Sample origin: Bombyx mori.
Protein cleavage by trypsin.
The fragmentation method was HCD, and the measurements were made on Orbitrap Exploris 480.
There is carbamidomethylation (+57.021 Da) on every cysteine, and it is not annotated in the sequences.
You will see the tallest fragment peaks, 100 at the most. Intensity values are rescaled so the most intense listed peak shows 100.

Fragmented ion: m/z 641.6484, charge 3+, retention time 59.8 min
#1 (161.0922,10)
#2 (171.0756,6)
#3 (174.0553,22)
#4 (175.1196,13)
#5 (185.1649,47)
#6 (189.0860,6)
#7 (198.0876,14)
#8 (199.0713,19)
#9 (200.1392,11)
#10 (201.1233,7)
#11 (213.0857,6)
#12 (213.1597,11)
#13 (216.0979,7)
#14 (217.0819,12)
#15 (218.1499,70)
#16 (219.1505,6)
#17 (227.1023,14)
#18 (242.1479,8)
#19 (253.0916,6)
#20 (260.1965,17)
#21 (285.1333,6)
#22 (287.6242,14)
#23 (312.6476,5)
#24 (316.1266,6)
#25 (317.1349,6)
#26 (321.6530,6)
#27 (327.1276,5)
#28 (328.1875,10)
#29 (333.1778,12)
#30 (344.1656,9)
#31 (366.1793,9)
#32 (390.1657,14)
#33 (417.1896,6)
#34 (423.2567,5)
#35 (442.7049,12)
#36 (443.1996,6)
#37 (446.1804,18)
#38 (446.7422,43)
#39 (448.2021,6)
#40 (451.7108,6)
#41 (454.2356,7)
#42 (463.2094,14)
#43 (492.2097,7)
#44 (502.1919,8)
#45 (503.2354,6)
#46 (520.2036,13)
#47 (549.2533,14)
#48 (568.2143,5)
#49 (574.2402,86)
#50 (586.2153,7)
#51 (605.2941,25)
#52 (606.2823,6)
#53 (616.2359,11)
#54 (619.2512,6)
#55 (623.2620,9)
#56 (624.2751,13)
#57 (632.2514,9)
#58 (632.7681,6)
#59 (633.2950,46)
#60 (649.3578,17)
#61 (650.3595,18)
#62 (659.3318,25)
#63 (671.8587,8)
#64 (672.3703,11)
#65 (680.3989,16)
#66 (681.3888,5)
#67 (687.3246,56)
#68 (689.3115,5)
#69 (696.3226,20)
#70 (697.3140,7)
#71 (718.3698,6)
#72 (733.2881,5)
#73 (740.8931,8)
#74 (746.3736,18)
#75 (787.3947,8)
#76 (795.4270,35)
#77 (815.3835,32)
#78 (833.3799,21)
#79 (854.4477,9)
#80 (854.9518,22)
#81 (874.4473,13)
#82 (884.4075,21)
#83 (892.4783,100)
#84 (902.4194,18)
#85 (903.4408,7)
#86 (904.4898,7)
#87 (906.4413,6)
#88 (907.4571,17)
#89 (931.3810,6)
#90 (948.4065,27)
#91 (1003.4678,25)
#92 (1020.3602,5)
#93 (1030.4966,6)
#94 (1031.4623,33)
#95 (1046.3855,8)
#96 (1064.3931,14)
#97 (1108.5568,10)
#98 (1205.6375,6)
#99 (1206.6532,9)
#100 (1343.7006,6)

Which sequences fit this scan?
RCEQLQSEPDGSYIIK (99%)

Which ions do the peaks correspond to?
260.1965 (y2), 287.6242 (b4(2+)), 344.1656 (b5(2+)), 442.7049 (b7-18(2+)), 443.1996 (b7-17(2+)), 446.1804 (b3), 446.7422 (y8(2+)), 451.7108 (b7(2+)), 520.2036 (PDGSY internal), 574.2402 (b4), 659.3318 (a5), 680.3989 (y6), 687.3246 (b5), 795.4270 (y7), 815.3835 (b6), 884.4075 (b7-18), 892.4783 (y8), 902.4194 (b7), 1003.4678 (a8), 1031.4623 (b8), 1108.5568 (y10)